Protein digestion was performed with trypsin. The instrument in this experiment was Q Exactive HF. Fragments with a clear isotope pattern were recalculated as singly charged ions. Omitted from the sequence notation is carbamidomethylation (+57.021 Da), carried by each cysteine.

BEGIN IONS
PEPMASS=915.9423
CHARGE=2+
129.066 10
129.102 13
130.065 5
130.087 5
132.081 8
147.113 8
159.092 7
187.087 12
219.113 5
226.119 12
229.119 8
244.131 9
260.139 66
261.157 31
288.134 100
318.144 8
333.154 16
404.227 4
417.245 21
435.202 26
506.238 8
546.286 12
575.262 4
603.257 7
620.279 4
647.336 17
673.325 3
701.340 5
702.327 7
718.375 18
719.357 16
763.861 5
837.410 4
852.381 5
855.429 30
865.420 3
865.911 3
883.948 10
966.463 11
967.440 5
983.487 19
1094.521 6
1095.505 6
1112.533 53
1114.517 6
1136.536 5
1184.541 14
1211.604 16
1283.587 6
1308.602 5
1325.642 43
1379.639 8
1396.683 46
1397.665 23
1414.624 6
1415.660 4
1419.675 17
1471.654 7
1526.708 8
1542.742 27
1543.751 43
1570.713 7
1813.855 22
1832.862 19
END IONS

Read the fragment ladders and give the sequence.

The precursor at m/z 915.9423, charge 2+, has a neutral mass of 1829.870 Da.

y ladder from the C-terminus, baseline water + proton = 19.018:
y1 147.113: +128.095 = K
y2 261.157: +114.044 = N
y 417.245: +156.088 = a gap that could be R, or G + V
y 546.286: +129.041 = E
y 647.336: +101.050 = T
y 718.375: +71.039 = A
y 855.429: +137.054 = H
y 983.487: +128.058 = Q
y 1112.533: +129.046 = E
y 1211.604: +99.071 = V
y 1325.642: +114.038 = N
y 1396.683: +71.041 = A
y 1543.751: +147.068 = F
From the final y ion to the full peptide (MH+): 287.13 = a gap that could be M + R, or T + W

With a proton (1.007) as the starting point, the b ladder from the N-terminus reads:
b2 288.134: +287.127 = a gap that could be M + R, or T + W
b3 435.202: +147.068 = F
b4 506.238: +71.036 = A
b5 620.279: +114.041 = N
b6 719.357: +99.078 = V
b 1184.541: +465.184 = unidentified residues
b 1414.624: +230.083 = a gap that could be E + T
b 1471.654: +57.030 = G
b 1570.713: +99.059 = V
Remaining mass between the last b ion and MH+ - H2O: 242.15 = a gap that could be K + N

The steps fix [287.127 Da]FANVEQHATEGVNK, where a mass stands for residues that they leave open.

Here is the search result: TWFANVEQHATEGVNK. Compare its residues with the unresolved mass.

- TW: calculated 287.127, observed 287.127
The peptide's calculated mass is 1829.870 Da.

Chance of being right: 0.99
What each peak is: 129.102 = y1-H2O+, 130.087 = y1-NH3+, 147.113 = y1+, 159.092 = imm W, 219.113 = internal FA, 229.119 = internal VE, 244.131 = y2-NH3+, 260.139 = a2+, 261.157 = y2+, 288.134 = b2+, 333.154 = internal FAN, 417.245 = y4+, 435.202 = b3+, 506.238 = b4+, 546.286 = y5+, 603.257 = b5-NH3+, 620.279 = b5+, 647.336 = y6+, 701.340 = b6-H2O+, 702.327 = b6-NH3+, 718.375 = y7+, 719.357 = b6+, 763.861 = y14-NH3++, 837.410 = y8-H2O+, 855.429 = y8+, 865.420 = y15++, 966.463 = y9-NH3+, 983.487 = y9+, 1094.521 = y10-H2O+, 1095.505 = b9-H2O+, 1112.533 = y10+, 1184.541 = b10+, 1211.604 = y11+, 1308.602 = y12-NH3+, 1325.642 = y12+, 1379.639 = y13-NH3+, 1396.683 = y13+, 1414.624 = b12+, 1471.654 = b13+, 1526.708 = y14-NH3+, 1542.742 = a14+, 1543.751 = y14+, 1570.713 = b14+